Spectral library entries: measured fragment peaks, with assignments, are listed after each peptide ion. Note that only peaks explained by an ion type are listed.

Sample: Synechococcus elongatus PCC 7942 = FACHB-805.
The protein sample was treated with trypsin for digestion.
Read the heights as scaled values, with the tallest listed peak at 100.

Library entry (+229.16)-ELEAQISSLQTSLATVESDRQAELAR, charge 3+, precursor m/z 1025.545
158.0926 9 y1-NH3; 175.1192 85 y1; 230.1705 100 whole tag; 246.1556 9 y2; 331.2192 25 a1; 359.2132 55 b1;
359.2401 29 y3; 422.2436 54 y7^2; 472.2975 28 b2; 523.2731 20 y9^2; 573.3462 9 a3; 601.3398 57 b3;
672.3771 29 b4; 687.3798 14 y6; 772.4407 10 a5; 800.4359 69 b5; 843.4790 14 y7; 1000.5529 19 b7;
1019.5414 12 prec-H2O^3; 1019.8741 34 prec-NH3^3; 1028.5126 10 y9-NH3; 1038.0424 8 y19^2; 1045.5382 10 y9; 1069.5742 14 b8-H2O;
1081.5581 29 y20^2; 1087.5850 16 b8; 1138.0967 13 y21^2; 1157.5588 15 y10-NH3; 1182.6527 15 b9-H2O; 1200.6752 11 b9;
1237.6483 22 y23^2; 1238.1494 36 y23^2 iso1; 1302.1716 13 y24^2; 1357.6729 18 y12-NH3; 1428.7064 18 y13-NH3; 1628.8246 13 y15-NH3;
1729.8738 10 y16-NH3
Chance of being right: 0.99

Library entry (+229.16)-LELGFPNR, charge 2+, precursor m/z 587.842
112.0875 12 imm R-NH3; 120.0812 37 imm F; 158.0927 12 y1-NH3; 175.1193 66 y1; 230.1706 100 whole tag; 272.1354 6 y2-NH3;
315.2592 8 a1; 343.2548 12 b1; 369.1890 15 y3-NH3; 386.2142 6 y3; 472.2974 12 b2; 590.3045 5 y5;
642.4036 24 b4; 703.3889 10 y6; 761.4791 11 a5; 789.4704 13 b5; 832.4318 7 y7
Chance of being right: 0.99

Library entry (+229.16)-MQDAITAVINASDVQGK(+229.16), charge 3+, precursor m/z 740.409
158.0925 11 int NA-CO; 173.0923 6 int TA; 186.0875 14 int NA; 228.1344 13 int IN; 230.1704 81 whole tag; 299.1715 5 int INA;
361.2106 8 b1; 376.2759 29 y1; 388.1465 5 int NASD; 433.2973 95 y2; 489.2695 6 b2; 543.3464 7 y3-H2O;
544.3291 21 y3-NH3; 561.3559 73 y3; 604.2963 52 b3; 660.4244 39 y4; 675.3334 100 b4; 760.4212 8 a5;
775.4510 27 y5; 788.4175 55 b5; 862.4830 39 y6; 871.4545 38 b6-H2O; 889.4649 33 b6; 932.5078 5 a7;
933.5208 15 y7; 942.4914 25 b7-H2O; 960.5026 79 b7; 1030.5404 7 y8-NH3; 1047.5632 23 y8; 1059.5715 51 b8;
1160.6489 8 y9; 1172.6584 8 b9
Chance of being right: 0.99